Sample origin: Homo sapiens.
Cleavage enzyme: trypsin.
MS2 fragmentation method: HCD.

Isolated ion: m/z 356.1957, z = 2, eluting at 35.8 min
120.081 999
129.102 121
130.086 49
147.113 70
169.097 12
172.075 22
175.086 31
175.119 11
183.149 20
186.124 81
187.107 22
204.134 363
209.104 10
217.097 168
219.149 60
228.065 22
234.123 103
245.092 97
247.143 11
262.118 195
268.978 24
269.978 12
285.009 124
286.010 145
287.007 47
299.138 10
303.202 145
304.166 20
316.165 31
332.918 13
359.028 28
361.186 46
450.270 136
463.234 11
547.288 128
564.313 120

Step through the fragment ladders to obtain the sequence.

Neutral precursor mass: 710.377 Da, from m/z 356.1957 at charge 2+.

y series, C-terminal end first, starting from the mass of water plus a proton (19.018):
y1 147.113: +128.095 = K
y2 204.134: +57.021 = G
y3 303.202: +99.068 = V
y4 450.270: +147.068 = F
y5 564.313: +114.043 = N
Step from the final y ion to the whole peptide (MH+): 147.07 = F

It matches FNFVGK, which is 710.375 Da by calculation.

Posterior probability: 99%
Interpreted peaks: y1 (147.11), y2 (204.13), y3 (303.20), y4 (450.27), y5 (564.31), b2 (262.12), y1-H2O (129.10), y1-NH3 (130.09), y2-H2O (186.12), y2-NH3 (187.11), y5-NH3 (547.29), b2-NH3 (245.09), a2 (234.12), internal FV-CO (219.15), internal FV (247.14), internal FVG (304.17), internal NFV (361.19), imm. F (120.08)